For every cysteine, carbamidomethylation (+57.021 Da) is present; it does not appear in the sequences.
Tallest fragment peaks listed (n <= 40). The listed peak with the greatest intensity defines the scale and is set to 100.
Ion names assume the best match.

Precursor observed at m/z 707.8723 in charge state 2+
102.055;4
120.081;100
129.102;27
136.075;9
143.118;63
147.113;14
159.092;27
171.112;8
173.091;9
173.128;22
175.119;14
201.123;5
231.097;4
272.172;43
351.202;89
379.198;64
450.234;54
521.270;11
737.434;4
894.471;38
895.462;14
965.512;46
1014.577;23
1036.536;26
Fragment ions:
147.113	y1
894.471	y7
965.512	y8
1036.536	y9
379.198	b4
450.234	b5
521.270	b6
129.102	y1-18
351.202	a4
143.118	internal GL-28
171.112	internal GL
102.055	E immonium
136.075	Y immonium
159.092	W immonium
Match: (pyro)-QPGLAAWYAEVVK
Estimated confidence: fairly high, 90%
Chemical formula: C68H99N15O18
Precursor error: +0.6 ppm
Taxon: Pseudomonas putida
Neutral mass: 1413.730 Da
Residues whose order the peaks leave open: Q1-L4, W7-V12

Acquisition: Taxon: Pseudomonas putida KT2440. Sample conditions: strain: PaW85 (KT2440 isogenic); material: whole cells; genotype: wild type; medium: M9 glucose + casamino acids; time: mid-log phase. Digest: trypsin. The instrument in this experiment was LTQ Orbitrap XL.